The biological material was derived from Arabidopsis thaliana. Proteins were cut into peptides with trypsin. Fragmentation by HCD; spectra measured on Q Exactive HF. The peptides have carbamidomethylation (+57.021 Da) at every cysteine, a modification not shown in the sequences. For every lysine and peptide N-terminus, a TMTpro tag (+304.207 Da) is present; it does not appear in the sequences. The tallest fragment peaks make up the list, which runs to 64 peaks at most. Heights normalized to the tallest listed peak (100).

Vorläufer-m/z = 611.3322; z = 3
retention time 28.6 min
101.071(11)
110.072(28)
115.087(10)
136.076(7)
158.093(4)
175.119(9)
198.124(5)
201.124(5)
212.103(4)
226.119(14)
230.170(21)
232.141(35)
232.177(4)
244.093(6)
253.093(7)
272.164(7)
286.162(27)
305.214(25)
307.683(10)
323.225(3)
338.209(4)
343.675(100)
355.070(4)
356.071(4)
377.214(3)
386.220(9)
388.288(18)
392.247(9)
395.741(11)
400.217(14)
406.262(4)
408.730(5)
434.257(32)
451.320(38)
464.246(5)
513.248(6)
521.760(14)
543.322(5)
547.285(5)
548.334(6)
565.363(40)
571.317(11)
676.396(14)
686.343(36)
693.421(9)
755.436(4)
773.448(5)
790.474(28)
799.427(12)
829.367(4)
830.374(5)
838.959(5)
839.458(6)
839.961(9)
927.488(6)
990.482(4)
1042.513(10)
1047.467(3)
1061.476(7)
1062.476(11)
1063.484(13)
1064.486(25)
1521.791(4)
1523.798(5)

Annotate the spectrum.
- 101.071: immonium Q
- 110.072: immonium H
- 198.124: internal PQ-CO
- 226.119: internal PQ
- 244.093: internal QD
- 253.093: internal HD
- 286.162: b2^2+
- 305.214: cleaved tag
- 343.675: b3^2+
- 395.741: y4^2+
- 400.217: b4^2+
- 406.262: a1
- 434.257: b1
- 451.320: y1
- 464.246: b5^2+
- 513.248: b6-NH3^2+
- 521.760: b6^2+
- 543.322: a2
- 548.334: y2-NH3
- 565.363: y2
- 571.317: b2
- 676.396: y3-NH3
- 686.343: b3
- 693.421: y3
- 773.448: y4-NH3
- 790.474: y4
- 799.427: b4
- 927.488: b5
- 1042.513: b6

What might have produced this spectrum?
EHDLQDPQNK
Confidence: confident, 99%

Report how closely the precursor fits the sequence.
That is an error of +1.4 ppm, since the calculated m/z is 611.3313.

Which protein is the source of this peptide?
(thale cress) hypothetical protein (At4g34290, A0A178UX40), residues 102 to 111 (other genes whose proteins hold it: 6).